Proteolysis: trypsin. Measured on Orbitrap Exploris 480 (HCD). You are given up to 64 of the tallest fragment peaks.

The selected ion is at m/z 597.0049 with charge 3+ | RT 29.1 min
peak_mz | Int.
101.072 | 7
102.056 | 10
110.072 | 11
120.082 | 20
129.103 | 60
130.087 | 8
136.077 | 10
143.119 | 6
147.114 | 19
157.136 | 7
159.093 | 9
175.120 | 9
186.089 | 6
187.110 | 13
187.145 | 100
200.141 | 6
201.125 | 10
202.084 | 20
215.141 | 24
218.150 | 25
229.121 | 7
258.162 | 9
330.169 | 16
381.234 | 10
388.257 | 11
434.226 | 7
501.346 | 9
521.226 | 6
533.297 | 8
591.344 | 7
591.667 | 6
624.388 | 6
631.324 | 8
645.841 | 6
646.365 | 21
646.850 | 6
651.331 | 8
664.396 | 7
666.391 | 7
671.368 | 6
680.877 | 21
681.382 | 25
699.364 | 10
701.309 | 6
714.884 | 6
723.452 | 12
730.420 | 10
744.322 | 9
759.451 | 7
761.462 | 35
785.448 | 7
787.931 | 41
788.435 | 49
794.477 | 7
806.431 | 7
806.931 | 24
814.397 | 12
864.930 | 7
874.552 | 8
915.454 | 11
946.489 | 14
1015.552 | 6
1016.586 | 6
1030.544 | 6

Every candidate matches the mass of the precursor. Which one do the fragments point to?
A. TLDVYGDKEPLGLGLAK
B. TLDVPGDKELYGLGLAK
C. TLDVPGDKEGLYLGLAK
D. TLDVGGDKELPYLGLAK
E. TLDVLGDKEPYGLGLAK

TLDVGGDKELPYLGLAK, option D. Matched b and y ions per candidate: 9 for A, 9 for B, 10 for C, 14 for D and 9 for E.

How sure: fairly high
Marked peaks:
187.145 a2
129.103 y1-18
788.435 y15^2 isotope
787.931 y15^2
761.462 y7
218.150 y2
681.382 y13^2 isotope
215.141 b2
680.877 y13^2
147.114 y1
330.169 b3
915.454 b9
388.257 y4
730.420 y14^2
201.125 y2-17
102.056 Imm-E
136.077 Imm-Y
381.234 y7^2
501.346 y5
130.087 y1-17
874.552 y8
664.396 y6
229.121 internal-LD
200.141 y2-18